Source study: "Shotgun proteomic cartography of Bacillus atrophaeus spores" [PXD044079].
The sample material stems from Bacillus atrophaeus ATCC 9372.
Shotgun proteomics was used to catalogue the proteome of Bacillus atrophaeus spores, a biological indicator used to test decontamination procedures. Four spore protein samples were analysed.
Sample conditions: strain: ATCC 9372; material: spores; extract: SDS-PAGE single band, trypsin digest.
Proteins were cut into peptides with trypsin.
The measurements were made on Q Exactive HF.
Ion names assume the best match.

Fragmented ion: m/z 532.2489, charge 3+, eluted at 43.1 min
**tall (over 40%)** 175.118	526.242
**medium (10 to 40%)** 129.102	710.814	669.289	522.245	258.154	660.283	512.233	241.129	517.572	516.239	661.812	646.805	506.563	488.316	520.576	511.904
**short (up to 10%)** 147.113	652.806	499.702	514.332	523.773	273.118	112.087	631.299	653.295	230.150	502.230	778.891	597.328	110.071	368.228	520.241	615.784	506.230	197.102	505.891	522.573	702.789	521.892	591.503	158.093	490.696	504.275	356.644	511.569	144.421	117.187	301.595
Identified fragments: -
Peptide: unknown
Neutral mass: 1593.725 Da